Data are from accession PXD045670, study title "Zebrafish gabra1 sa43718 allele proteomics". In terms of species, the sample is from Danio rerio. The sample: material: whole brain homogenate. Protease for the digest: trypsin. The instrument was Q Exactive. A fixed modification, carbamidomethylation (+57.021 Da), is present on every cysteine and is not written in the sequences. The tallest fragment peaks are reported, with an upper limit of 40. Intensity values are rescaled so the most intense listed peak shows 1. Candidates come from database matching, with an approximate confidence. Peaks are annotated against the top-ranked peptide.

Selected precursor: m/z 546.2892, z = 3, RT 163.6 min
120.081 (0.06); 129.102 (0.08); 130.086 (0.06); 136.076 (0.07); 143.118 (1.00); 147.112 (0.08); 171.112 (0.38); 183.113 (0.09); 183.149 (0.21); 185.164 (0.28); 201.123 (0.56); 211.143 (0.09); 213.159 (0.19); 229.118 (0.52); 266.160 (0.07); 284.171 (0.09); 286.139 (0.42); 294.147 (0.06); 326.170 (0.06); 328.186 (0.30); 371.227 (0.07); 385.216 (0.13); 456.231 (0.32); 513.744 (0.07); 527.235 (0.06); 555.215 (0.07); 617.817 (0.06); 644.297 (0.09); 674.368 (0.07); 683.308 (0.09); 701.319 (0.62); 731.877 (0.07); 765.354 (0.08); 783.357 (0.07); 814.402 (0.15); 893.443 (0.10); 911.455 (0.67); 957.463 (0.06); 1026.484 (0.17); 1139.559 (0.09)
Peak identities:
- 147.11: y1 +K
- 284.17: y2 +H
- 385.22: y3 +T
- 644.30: y6 +GSD
- 701.32: y7 +G
- 814.40: y8 +L
- 911.46: y9 +P
- 456.23: y9++
- 1026.48: y10 +D
- 513.74: y10++
- 1139.56: y11 +L
- 171.11: b2 +GL
- 286.14: b3 +D
- 129.10: y1-H2O
- 130.09: y1-NH3
- 266.16: y2-H2O
- 683.31: y7-H2O
- 893.44: y9-H2O
- 143.12: a2
- 183.15: internal-PL-CO
- 185.16: internal-IV-CO
- 201.12: internal-LD-CO
- 211.14: internal-PL
- 213.16: internal-IV
- 229.12: internal-LD
- 326.17: internal-LDP
- 328.19: internal-DIV
Peptide matches:
1. GLDIVLDPLGGSDTHK, 99%
PTMs: none
Molecular formula: C71H117N19O25
Calculated monoisotopic mass: 1635.8468 Da
Matched intensity: 89%
Backbone bonds with an ion: 11 of 15
Source protein: Synaptic vesicle membrane protein VAT-1 homolog (vat1, Q8JFV8)
Position in protein: 278-293
Organism: Danio rerio
Observed mass: 1635.846 Da